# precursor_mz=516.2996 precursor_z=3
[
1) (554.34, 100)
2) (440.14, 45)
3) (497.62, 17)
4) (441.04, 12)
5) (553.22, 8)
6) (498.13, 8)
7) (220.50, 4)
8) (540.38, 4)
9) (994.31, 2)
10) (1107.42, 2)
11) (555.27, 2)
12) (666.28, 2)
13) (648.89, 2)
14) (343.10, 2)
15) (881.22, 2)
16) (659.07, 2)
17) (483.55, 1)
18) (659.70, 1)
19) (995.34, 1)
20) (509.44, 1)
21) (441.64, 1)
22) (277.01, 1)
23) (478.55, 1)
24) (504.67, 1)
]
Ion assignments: 440.14 y4 | 220.50 y4++ | 553.22 y5 +L | 666.28 y6 +L | 994.31 b8 | 497.62 b8++ | 1107.42 b9 +L | 554.34 b9++ | 995.34 b8 isotope
Proposed sequence: LHRPDVYLLPPAR
Certainty: secure
PTMs: none | Chemical formula: C72H115N21O17 | Theoretical neutral mass: 1545.8780 Da | Error: -0.7 ppm | Measured neutral mass: 1545.877 Da | Residues whose order the peaks leave open: L1-Y7, P10-R13

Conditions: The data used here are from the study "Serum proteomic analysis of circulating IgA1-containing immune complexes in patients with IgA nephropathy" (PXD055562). Sample origin: Homo sapiens. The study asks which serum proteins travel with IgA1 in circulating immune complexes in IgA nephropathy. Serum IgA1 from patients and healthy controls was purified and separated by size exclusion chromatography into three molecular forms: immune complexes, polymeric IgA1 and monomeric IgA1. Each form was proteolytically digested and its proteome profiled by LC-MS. The digesting enzyme was trypsin. Instrument = LTQ Orbitrap Velos. Low-resolution MS/MS; allow 0.5 m/z on fragment masses.